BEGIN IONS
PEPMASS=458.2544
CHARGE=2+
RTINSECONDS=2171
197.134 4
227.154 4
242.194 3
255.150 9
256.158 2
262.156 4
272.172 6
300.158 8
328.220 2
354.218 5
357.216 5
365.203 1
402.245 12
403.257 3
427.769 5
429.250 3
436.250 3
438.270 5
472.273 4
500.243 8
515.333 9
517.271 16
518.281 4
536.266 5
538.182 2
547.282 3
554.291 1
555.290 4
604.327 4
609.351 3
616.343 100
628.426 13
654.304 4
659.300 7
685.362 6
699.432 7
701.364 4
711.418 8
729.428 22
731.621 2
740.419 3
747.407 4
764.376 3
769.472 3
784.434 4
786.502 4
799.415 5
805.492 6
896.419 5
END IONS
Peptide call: WLVN(deam)GGLR (confidence 99%)
Modified residues: deamidation on N4
Matched intensity: 48%
Bond coverage: 4 of 7
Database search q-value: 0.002
Protein's organism: Flavobacterium johnsoniae
Measured neutral mass: 914.494 Da
Order not shown by the fragments: G5-R8
Peaks accounted for:
m/z 402.245: y4
m/z 517.271: y5
m/z 616.343: y6
m/z 729.428: y7
m/z 500.243: y5-17
m/z 300.158: y6-17^2
m/z 272.172: a2

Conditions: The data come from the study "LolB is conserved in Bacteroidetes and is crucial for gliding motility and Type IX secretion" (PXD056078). The sample derives from Flavobacterium johnsoniae. The peptides come from proteins digested with trypsin. Which instrument? timsTOF Pro.